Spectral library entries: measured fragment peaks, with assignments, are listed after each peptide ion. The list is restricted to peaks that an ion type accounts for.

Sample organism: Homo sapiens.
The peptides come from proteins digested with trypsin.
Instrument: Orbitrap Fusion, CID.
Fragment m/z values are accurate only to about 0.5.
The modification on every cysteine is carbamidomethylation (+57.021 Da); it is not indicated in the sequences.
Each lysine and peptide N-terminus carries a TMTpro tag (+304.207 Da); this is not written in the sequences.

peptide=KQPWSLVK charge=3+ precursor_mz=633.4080
369.3 138 b1++
433.4 999 b2++ or y1-H2O
451.4 747 y1
452.3 149 y1 M+1
517.6 186 y6++
550.5 535 y2
575.0 764 b4++
618.4 546 b5++
627.6 475 p-H2O+++
663.5 274 y3
666.1 203 b6-H2O++
675.1 597 b6++
724.7 735 b7++
750.5 431 y4
751.6 213 y4 M+1
865.7 120 b2
1033.7 404 y6
1034.7 277 y6 M+1
Estimated confidence: 99%

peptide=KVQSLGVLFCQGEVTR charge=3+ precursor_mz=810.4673
526.4 315 b4++
583.1 544 b5++
611.6 501 b6++
661.0 999 b7++
717.7 706 b8++
791.1 516 b9++
849.4 194 y7
996.5 360 y8
1028.5 499 b13++
1109.6 369 y9
1110.6 229 y9 M+1
1265.8 307 y11
1266.7 246 y11 M+1
Estimated confidence: 99%